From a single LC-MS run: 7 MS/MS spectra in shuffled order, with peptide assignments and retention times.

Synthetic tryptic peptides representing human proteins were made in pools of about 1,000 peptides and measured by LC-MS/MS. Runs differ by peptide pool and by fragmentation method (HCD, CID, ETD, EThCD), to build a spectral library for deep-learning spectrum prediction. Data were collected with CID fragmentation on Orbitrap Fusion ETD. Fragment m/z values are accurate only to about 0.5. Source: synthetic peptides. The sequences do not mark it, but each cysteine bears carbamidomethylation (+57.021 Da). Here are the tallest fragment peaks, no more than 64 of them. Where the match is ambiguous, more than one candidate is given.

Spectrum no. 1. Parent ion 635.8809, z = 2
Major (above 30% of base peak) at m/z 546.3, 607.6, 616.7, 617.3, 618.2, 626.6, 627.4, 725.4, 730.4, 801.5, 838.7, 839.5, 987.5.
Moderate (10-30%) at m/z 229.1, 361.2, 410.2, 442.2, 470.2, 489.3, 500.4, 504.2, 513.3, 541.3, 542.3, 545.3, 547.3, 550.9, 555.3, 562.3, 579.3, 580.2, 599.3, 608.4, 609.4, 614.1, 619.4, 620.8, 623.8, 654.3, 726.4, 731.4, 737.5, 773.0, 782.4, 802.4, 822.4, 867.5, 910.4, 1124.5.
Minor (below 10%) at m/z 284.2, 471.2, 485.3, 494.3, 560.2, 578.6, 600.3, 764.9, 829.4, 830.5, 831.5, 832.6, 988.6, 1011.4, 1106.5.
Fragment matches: b3 = 284.2, y3 = 361.2, a4 = 442.2, b4 = 470.2, b4 iso1 = 471.2, y4 = 489.3, y9^2 = 494.3, a5 = 513.3, b5 = 541.3, b5 iso1 = 542.3, y5 = 546.3, y5 iso1 = 547.3, y10^2 = 550.9, y6-H2O = 599.3, y6 = 617.3, y6 iso1 = 618.2, parent-H2O^2 = 626.6, b6 = 654.3, b7 = 725.4, b7 iso1 = 726.4, y7 = 730.4, y7 iso1 = 731.4, b8 = 782.4, y8 = 801.5, y8 iso1 = 802.4, b9 = 910.4, y9 = 987.5, y9 iso1 = 988.6, b10 = 1011.4, b11-H2O = 1106.5, b11 = 1124.5
Potential peptides:
1. VALWALAGQTLK (prob. 0.99)
RT: 47.5 min

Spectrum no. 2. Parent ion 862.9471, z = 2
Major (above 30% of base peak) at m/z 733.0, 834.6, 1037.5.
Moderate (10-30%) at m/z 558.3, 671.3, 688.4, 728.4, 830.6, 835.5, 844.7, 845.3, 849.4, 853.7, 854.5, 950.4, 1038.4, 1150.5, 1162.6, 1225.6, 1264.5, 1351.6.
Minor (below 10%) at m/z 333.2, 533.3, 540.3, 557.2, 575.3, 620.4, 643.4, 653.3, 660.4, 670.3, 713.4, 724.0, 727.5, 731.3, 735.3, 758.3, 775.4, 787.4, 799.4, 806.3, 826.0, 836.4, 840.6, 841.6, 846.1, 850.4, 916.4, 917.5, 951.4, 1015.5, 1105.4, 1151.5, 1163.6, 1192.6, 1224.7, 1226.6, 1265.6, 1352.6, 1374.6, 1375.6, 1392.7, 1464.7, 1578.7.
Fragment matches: y2 = 333.2, y4 = 533.3, b5-H2O = 557.2, b5-NH3 = 558.3, b5 = 575.3, y5 = 620.4, a6 = 660.4, b6-H2O = 670.3, b6-NH3 = 671.3, b6 = 688.4, y13-H2O^2 = 724.0, y13^2 = 733.0, y6 = 735.3, b7-NH3 = 758.3, b7 = 775.4, y14^2 = 806.3, y7 = 849.4, y7 iso1 = 850.4, y8 = 950.4, y8 iso1 = 951.4, y9 = 1037.5, y9 iso1 = 1038.4, b10 = 1105.4, y10 = 1150.5, y10 iso1 = 1151.5, b11 = 1192.6, y11 = 1264.5, y11 iso1 = 1265.6, y12 = 1351.6, y12 iso1 = 1352.6, b13-H2O = 1374.6, b13 = 1392.7, y13 = 1464.7, b14 = 1578.7
Potential peptides:
1. LFLSNLSTNDSSLWK (prob. 0.99)
RT: 47.9 min

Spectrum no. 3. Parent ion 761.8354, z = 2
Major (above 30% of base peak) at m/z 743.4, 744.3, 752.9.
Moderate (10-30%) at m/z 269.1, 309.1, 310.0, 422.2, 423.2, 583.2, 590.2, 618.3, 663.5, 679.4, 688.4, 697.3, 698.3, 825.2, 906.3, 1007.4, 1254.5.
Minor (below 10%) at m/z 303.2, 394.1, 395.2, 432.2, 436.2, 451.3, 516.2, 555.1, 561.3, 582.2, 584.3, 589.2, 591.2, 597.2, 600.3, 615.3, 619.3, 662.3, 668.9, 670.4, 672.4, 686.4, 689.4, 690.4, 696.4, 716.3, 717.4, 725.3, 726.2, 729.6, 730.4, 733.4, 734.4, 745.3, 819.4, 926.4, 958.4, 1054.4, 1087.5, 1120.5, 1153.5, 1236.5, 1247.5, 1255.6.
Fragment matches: b2 = 269.1, y3 = 436.2, b4-H2O = 451.3, b5 = 597.2, b11^2 = 688.4, y11^2 = 696.4, b6 = 698.3, parent-H2O^2 = 752.9, y6 = 825.2, y7 = 926.4, b8 = 958.4, y8 = 1054.4, b9 = 1087.5, y9 = 1153.5, y10-H2O = 1236.5, b10 = 1247.5, y10 = 1254.5, y10 iso1 = 1255.6
Potential peptides:
1. MHTVKTPYECQE (prob. 0.99)
RT: 19.2 min

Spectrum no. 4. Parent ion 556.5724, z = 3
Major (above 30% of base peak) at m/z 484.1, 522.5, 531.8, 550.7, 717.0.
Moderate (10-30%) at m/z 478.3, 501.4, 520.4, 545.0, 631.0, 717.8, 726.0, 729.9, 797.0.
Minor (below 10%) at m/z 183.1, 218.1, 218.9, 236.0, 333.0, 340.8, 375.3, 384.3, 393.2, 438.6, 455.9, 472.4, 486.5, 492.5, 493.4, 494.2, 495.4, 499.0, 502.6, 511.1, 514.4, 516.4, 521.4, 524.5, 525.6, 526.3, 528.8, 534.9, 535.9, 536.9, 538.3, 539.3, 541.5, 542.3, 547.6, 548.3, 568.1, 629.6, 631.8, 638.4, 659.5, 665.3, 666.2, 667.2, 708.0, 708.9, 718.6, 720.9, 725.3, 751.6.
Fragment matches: y2-H2O = 218.1, y2 = 236.0, b7^2 = 384.3, b3 = 393.2, b13^3 = 478.3, b9^2 = 501.4, b14^3 = 531.8, y5 = 568.1, b11^2 = 631.0, y12^2 = 638.4, b12^2 = 659.5, b13^2 = 717.0, b14^2 = 797.0
Potential peptides:
1. RVHTGESPHVCGDCG (prob. 0.99)
RT: 11.6 min

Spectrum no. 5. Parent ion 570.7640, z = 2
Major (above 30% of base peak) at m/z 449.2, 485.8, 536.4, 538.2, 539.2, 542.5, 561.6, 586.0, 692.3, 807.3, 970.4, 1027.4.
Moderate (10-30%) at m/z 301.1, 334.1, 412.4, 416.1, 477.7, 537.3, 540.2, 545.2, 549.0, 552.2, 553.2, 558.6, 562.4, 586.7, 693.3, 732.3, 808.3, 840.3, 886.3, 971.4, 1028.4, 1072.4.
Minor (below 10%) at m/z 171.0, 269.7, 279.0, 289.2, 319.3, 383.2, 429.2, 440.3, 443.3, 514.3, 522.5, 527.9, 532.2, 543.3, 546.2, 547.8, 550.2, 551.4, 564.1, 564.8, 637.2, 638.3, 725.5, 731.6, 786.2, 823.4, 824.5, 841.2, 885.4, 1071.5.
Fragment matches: b2 = 171.0, y3 = 301.1, b3 = 334.1, y4 = 416.1, b4 = 449.2, y8^2 = 485.8, y9^2 = 514.3, y5 = 545.2, y5 iso1 = 546.2, parent-H2O^2 = 561.6, y6 = 692.3, y6 iso1 = 693.3, y7 = 807.3, y7 iso1 = 808.3, b7 = 840.3, b7 iso1 = 841.2, y8 = 970.4, y8 iso1 = 971.4, y9 = 1027.4, y9 iso1 = 1028.4
Potential peptides:
1. IGYDFEDGPK (prob. 0.99)
RT: 31.0 min

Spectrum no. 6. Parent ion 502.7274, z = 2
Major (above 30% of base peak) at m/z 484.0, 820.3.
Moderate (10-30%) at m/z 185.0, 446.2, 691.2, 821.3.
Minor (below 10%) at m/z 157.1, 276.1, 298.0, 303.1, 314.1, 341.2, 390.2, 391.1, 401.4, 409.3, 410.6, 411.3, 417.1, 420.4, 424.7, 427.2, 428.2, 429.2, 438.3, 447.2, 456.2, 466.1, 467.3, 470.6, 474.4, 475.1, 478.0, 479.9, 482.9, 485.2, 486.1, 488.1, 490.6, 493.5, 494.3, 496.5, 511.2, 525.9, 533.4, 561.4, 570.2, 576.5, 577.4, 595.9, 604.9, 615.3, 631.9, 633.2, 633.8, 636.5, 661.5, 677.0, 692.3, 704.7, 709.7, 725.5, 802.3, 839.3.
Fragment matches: a2 = 157.1, b2 = 185.0, b3 = 314.1, y3 = 390.2, y3 iso1 = 391.1, b4 = 429.2, y7^2 = 467.3, b5 = 615.3, y5 = 691.2, y5 iso1 = 692.3, y6-H2O = 802.3, y6 = 820.3
Potential peptides:
1. AIEDWSHF (prob. 0.99)
RT: 39.2 min

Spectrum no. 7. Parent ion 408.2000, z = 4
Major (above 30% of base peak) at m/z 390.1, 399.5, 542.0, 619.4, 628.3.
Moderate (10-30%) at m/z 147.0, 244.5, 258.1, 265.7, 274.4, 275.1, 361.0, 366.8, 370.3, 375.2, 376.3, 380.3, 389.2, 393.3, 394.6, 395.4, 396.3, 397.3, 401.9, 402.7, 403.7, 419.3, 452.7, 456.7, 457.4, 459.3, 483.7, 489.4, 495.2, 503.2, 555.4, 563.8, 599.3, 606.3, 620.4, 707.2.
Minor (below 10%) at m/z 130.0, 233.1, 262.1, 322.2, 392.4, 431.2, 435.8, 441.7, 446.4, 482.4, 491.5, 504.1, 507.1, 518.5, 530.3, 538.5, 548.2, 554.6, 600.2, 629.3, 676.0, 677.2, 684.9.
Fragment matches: y1 = 147.0, y2 = 262.1, b2 = 275.1, y3 = 375.2, b3 or b9^3 = 376.3, y6^2 = 390.1, b5-H2O = 530.3, y8^2 = 542.0, b5 = 548.2, b9^2 = 563.8, y9^2 = 599.3, b11^2 = 684.9
Potential peptides:
1. HHTGDFRFQEIDK (prob. 0.99)
RT: 22.9 min